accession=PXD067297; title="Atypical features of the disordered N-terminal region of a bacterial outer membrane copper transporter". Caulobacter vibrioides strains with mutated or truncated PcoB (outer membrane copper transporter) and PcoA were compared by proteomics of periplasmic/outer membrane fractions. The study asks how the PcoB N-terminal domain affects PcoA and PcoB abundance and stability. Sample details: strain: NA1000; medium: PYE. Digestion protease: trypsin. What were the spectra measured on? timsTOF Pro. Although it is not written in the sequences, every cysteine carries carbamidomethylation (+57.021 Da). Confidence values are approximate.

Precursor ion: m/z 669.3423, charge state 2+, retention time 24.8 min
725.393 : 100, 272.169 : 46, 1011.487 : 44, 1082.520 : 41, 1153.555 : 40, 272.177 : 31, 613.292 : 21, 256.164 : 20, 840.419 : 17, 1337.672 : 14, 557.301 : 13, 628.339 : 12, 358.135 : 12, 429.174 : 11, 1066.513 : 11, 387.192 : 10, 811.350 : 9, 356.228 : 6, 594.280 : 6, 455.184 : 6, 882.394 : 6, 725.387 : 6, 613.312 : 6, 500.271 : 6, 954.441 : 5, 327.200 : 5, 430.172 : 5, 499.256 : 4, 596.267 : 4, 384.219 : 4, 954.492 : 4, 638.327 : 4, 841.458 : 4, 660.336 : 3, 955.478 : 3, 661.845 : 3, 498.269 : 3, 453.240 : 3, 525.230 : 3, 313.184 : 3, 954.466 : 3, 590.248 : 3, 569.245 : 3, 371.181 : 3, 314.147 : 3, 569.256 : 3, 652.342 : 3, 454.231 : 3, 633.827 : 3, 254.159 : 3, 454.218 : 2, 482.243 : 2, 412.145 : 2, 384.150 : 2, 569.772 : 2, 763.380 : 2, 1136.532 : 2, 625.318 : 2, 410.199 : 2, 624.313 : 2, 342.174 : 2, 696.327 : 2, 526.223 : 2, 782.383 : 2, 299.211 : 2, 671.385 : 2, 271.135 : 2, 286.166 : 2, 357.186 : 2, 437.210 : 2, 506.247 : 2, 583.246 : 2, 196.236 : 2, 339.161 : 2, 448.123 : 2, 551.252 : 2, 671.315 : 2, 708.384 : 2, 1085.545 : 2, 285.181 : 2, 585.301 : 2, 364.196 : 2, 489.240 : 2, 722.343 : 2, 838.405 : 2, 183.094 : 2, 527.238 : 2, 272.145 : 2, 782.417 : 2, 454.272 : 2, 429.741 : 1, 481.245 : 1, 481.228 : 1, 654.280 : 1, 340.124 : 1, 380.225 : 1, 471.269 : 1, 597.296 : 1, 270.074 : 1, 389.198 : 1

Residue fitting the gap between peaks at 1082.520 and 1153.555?
gap=71.035; residue=alanine (A); residue mass=71.037

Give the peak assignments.
272.169 y2; 387.192 y3; 557.301 y5; 628.339 y6; 725.393 y7; 840.419 y8; 954.466 y9; 1011.487 y10; 506.247 y10(2+); 1082.520 y11; 1153.555 y12; 633.827 y13(2+); 256.164 b3; 327.200 b4; 384.219 b5; 498.269 b6; 613.292 b7; 838.405 b10; 1066.513 b12; 254.159 y2-H2O; 1136.532 y12-NH3; 625.318 y13-NH3(2+); 481.245 b6-NH3; 596.267 b7-NH3; 763.380 b9-H2O; 356.228 a5; 585.301 a7; 660.336 precursor-H2O(2+); 1337.672 precursor; 313.184 int LAAG; 314.147 int AAGN; 358.135 int AGND; 384.150 int GNDP; 454.231 int PAGLD

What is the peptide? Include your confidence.
ALAAGNDPAGLDPR - 0.99

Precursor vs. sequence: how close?
The calculated m/z is 669.3440, so the error is -2.6 ppm.

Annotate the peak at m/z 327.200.
Peak m/z 327.200 -> b4: the first 4 residues (ALAA), charge 1+.